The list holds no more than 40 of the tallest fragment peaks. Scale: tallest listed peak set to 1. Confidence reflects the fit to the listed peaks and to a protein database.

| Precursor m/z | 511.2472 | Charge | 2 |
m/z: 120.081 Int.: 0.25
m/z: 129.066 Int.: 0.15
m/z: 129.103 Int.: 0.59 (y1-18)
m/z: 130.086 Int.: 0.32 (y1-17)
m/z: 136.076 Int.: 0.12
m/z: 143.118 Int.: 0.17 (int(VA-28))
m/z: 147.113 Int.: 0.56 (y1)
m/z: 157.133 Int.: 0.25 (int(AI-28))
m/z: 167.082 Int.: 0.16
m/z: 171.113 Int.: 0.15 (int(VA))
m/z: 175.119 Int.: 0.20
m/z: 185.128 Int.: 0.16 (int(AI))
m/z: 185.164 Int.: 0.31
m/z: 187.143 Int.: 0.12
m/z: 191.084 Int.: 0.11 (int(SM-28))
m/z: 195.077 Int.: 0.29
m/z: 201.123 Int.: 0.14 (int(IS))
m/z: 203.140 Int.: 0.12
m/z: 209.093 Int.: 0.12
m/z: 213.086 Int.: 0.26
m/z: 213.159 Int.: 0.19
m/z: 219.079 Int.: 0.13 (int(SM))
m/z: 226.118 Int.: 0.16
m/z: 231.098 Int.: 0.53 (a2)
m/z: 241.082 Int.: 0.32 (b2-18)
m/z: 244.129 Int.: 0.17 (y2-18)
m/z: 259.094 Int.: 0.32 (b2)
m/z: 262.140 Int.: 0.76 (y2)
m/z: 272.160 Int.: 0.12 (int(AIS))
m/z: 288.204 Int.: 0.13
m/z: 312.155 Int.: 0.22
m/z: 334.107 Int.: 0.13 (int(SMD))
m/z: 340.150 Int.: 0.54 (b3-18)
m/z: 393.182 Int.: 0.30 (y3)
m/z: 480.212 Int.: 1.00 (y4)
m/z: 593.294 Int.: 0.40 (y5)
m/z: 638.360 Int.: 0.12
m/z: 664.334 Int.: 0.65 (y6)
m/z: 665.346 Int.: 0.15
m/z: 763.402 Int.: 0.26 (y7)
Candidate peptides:
1) EEVAISMDK, probability 0.99
Elemental formula: C42H72N10O17S
Calculated mass: 1020.4798 Da
Error: +0.1 ppm
Matched intensity: 73%
Bonds covered: 7 of 8
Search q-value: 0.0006
Source protein: Nephrocystin 3-like N-terminal domain-containing protein (KXV57_000471, A0A9P8N8D5)
Species: Aspergillus fumigatus

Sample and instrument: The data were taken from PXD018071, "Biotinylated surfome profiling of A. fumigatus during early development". The sample was sourced from Aspergillus fumigatus CEA10. The sample: strain: CEA10; extract: SDS buffer extract. The protease used was trypsin. MS instrument: Q Exactive HF.